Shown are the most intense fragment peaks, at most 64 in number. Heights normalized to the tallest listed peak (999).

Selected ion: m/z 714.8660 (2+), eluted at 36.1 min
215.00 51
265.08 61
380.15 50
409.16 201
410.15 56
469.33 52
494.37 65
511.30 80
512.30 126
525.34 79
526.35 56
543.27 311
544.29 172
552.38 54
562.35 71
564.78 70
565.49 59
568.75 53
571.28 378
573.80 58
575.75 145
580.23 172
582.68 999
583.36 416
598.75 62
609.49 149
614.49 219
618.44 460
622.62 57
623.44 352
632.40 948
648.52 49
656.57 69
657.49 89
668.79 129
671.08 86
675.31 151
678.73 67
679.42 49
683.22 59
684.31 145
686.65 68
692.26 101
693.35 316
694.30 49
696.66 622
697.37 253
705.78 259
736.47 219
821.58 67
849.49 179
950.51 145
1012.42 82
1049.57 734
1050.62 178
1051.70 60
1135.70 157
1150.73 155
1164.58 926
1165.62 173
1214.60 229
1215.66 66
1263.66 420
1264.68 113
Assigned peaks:
- y2, 265.08
- y3, 380.15
- y6, 736.47
- y7, 849.49
- y8, 1012.42
- y10, 1214.60
- b2, 215.00
- b5, 580.23
- b6, 693.35
- b7, 821.58
- b8, 950.51
- b9, 1049.57
- b9++, 525.34
- b10, 1164.58
- b11, 1263.66
- b11++, 632.40
- b5-H2O, 562.35
- b6-H2O, 675.31
- a5, 552.38
- precursor-H2O++, 705.78
- b6 isotope, 694.30
- b9 isotope, 1050.62
- b10 isotope, 1165.62
- y10 isotope, 1215.66
- b11 isotope, 1264.68
Possible sequences:
  LTSDYLKEVDVF (almost certain)
Modified residues: none | Precursor mass error: -0.7 ppm | Explained intensity: 46% | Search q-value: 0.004 | From protein: Hyaluronan and proteoglycan link protein 1 (HAPLN1, P10915) | Protein's organism: Homo sapiens | Precursor neutral mass: 1427.717 Da | Residues whose order the peaks leave open: L1-T2, S3-D4

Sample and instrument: The sample was prepared from Homo sapiens. The sample: material: nucleus pulposus tissue; extract: total protein (RIPA and 2% SDS), SDS-PAGE pre-fractionated. Digestion: trypsin. Spectra were acquired by CID fragmentation; the instrument was LTQ Orbitrap Velos. Fragment masses are of low resolution, good to about 0.5 m/z.